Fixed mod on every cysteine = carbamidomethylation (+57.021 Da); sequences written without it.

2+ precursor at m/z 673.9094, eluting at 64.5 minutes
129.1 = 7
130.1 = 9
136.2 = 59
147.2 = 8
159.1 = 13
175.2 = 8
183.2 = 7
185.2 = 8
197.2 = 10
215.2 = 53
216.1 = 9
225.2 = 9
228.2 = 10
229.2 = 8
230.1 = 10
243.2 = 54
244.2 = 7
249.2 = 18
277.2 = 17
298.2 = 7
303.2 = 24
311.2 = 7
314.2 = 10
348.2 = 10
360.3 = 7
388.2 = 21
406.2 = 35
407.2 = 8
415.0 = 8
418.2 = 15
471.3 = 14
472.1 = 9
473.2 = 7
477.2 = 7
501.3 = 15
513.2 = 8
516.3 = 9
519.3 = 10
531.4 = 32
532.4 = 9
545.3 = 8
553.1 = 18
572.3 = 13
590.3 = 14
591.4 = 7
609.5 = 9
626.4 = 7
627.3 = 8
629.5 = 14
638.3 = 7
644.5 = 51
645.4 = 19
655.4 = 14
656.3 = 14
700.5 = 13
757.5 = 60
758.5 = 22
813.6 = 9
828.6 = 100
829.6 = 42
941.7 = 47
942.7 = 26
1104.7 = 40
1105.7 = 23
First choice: ELYLALLLDRK
Match confidence: very high, 99%
Other possibilities: none in contention
Backbone bonds with an ion: 10 of 10
Taxon: Trypanosoma brucei
Residues the ladder does not order: none
Identified fragments:
y1-H2O+: 129.1
y1-NH3+: 130.1
immonium Y: 136.2
y1+: 147.2
a2+: 215.2
b2-H2O+: 225.2
b2+: 243.2
y2+: 303.2
b3-H2O+: 388.2
b3+: 406.2
b3+ M+1: 407.2
y7++: 415.0
y3+: 418.2
y8++: 471.3
b4-H2O+: 501.3
y4-H2O+: 513.2
b4+: 519.3
y4+: 531.4
y4+ M+1: 532.4
y9++: 553.1
b5-H2O+: 572.3
b5+: 590.3
y10++: 609.5
y5-H2O+: 626.4
y5-NH3+: 627.3
y5+: 644.5
y5+ M+1: 645.4
y6+: 757.5
y6+ M+1: 758.5
y7+: 828.6
y7+ M+1: 829.6
y8+: 941.7
y8+ M+1: 942.7
y9+: 1104.7
y9+ M+1: 1105.7

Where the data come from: Source organism: Trypanosoma brucei. Conditions of this sample: strain: procyclic form 29-13; material: mitochondrial extract; extract: streptavidin pulldown of biotinylated proteins; genotype: RESC6-TurboID, RESC14 RNAi. Enzymatic digestion was performed using trypsin. Note that the data were acquired on Orbitrap Fusion Lumos with HCD fragmentation. Expect fragment mass errors of up to 0.5 m/z.